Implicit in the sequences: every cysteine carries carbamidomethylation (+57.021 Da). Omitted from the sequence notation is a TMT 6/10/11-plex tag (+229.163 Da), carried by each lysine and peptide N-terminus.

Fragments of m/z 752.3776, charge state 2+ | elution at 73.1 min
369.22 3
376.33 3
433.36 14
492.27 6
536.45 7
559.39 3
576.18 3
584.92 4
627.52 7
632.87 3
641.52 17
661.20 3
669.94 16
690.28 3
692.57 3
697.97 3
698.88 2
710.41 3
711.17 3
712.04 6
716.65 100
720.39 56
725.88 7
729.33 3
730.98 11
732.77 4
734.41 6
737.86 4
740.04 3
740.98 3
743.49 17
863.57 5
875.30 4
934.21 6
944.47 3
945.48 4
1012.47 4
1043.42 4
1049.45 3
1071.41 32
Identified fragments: y4 433.36; y9 1012.47; b2 492.27; b7 1071.41; b9²⁺ 641.52; b10²⁺ 669.94; precursor-H2O²⁺ 743.49
Potential peptides:
  FDLSQNHPLGM(ox) | 98%
Calculated mass: 1502.7391 Da; Mass error: +1.1 ppm; Share of listed intensity explained: 27%; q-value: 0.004; Protein: Fatty acid synthase (FASN, P49327); Protein positions: 1772-1782; Peptide ends: one end was not made by the enzyme; Order not shown by the fragments: F1-D2, L3-H7, P8-L9

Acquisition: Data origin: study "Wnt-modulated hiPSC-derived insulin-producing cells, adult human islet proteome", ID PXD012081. The specimen is from Homo sapiens. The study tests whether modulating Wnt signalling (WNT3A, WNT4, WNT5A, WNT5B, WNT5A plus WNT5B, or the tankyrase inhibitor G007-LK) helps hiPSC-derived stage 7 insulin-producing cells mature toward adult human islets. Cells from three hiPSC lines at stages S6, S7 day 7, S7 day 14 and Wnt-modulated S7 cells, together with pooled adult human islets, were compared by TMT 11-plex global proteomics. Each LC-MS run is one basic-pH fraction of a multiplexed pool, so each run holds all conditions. The peptides result from digestion with trypsin. Measured on Orbitrap Fusion (CID). Low-resolution MS/MS; allow 0.5 m/z on fragment masses.